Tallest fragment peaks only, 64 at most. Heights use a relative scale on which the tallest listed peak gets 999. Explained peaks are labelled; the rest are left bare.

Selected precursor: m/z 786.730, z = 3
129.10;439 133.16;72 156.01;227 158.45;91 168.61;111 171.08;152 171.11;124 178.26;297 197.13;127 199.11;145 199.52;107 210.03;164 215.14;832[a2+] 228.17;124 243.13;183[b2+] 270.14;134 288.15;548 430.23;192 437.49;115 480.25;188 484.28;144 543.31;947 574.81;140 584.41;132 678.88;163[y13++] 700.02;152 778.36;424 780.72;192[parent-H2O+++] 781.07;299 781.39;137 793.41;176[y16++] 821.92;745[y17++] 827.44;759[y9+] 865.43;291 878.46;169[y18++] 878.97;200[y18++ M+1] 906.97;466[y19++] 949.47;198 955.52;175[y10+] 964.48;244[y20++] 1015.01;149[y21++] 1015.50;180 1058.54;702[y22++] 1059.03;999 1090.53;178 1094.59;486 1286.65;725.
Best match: EISTDGLGGGDC[+57.0215]LKKPGGAGEARL [0.90]
Modifications: carbamidomethylation on C12
Chemical formula: C97H164N30O36S
Calculated mass: 2357.1645 Da
Intensity explained: 37%
Cleavages seen: 10 of 23
Species: Mus musculus
Stretches of unproven order: E1-I2, G9-D11, C12-K14, P16-L24
Looks chimeric with: GGKPEPPAMPQPVPTA/2 at m/z 787.40, with 288.15 = y3+ | 484.28 = y5+ | 865.43 = b9+ | 1286.65 = b13+

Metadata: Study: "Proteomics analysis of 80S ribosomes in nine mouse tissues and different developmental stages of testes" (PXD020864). The sample material stems from Mus musculus. Sample details: material: testis; time: adult; extract: 80S ribosome (monosome) proteins. Proteolytic enzyme: trypsin. How were the spectra acquired? On Orbitrap Fusion Lumos, using HCD.